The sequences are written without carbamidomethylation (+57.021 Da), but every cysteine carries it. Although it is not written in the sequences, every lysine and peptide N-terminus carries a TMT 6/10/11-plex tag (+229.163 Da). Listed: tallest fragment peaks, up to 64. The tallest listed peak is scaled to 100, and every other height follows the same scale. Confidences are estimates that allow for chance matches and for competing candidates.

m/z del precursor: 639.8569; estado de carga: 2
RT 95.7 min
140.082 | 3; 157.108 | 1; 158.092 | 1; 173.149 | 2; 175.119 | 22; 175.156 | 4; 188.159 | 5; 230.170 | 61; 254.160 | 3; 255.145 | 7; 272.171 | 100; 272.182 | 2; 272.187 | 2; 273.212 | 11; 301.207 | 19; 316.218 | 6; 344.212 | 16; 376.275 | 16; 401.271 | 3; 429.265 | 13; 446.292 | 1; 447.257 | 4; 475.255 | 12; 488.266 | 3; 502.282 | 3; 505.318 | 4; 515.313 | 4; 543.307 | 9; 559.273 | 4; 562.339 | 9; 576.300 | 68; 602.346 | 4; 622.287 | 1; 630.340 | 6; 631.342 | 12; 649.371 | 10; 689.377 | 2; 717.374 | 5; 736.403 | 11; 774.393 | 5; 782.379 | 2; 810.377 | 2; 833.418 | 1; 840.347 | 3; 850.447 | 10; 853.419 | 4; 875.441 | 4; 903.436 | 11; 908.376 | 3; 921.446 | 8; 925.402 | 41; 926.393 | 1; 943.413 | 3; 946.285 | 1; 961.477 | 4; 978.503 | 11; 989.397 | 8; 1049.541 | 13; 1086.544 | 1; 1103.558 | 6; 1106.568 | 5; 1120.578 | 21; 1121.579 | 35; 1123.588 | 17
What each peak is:
mz,ion
376.275,y1 +K
505.318,y2 +E
562.339,y3 +G
649.371,y4 +S
736.403,y5 +S
850.447,y6 +N
978.503,y7 +Q
301.207,b1 +A
429.265,b2 +Q
543.307,b3 +N
630.340,b4 +S
717.374,b5 +S
774.393,b6 +G
903.436,b7 +E
833.418,y6-17
961.477,y7-17
273.212,a1
401.271,a2
515.313,a3
602.346,a4
689.377,a5
875.441,a7
631.342,prec-17^2+
230.170,cleaved tag
Candidates:
#1 AQNSSGEK	0.99
Modifications: only the fixed ones; Error: +0.9 ppm; Share of listed intensity explained: 35%; Bond coverage: 7 of 7; Neutral mass: 1277.699 Da

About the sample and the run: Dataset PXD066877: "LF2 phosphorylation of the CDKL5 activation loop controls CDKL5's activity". This one is from Chlamydomonas reinhardtii. The sample: method: TMT 6-plex, Q Exactive Plus. Proteins were proteolysed with trypsin. Fragmentation | HCD.